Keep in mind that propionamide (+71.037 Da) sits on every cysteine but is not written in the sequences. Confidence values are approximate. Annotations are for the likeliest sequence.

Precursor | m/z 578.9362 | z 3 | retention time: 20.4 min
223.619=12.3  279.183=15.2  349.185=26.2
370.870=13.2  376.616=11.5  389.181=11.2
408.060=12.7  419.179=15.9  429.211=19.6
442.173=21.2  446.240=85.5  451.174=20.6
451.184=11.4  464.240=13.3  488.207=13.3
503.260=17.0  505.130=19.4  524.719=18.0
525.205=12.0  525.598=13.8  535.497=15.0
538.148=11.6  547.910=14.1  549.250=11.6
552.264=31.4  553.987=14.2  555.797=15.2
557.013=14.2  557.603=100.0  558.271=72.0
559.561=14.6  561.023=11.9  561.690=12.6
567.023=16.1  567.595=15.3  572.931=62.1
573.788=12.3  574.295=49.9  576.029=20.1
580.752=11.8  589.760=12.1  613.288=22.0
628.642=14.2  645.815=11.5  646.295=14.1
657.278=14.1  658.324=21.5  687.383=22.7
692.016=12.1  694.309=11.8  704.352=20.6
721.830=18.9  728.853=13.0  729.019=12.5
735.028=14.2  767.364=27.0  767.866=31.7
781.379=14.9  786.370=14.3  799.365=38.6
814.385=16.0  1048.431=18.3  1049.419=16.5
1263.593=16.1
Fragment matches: y3 at 349.185, y4 at 446.240, y4++ at 223.619, y5 at 574.295, y6 at 687.383, y13++ at 799.365, b5 at 657.278, b7++ at 451.174, b8 at 1048.431, b8++ at 524.719, y4-NH3 at 429.211, b4-CH4SO at 464.240, b7-H2O++ at 442.173, prec-CH4SO+++ at 557.603, prec-H2O+++ at 572.931
Proposed peptide: HSM[Oxidation]REEDFIQPSSR (99%)
Modified residues: oxidation on M3; Elemental formula: C71H111N23O26S; Bonds covered: 7 of 13; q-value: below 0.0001; Protein match: Protein-tyrosine kinase 2-beta (PTK2B, Q14289); Protein's organism: Homo sapiens; Residues whose order the peaks leave open: S2-E5, E6-D7, S12-R14

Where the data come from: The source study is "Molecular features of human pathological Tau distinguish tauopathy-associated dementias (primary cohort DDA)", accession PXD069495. The sample under study is from Homo sapiens. The sample: material: cerebral cortex; clinical group: chronic traumatic encephalopathy; extract: sarkosyl-insoluble fraction. Peptides were produced with trypsin as the protease. The data come from timsTOF Pro.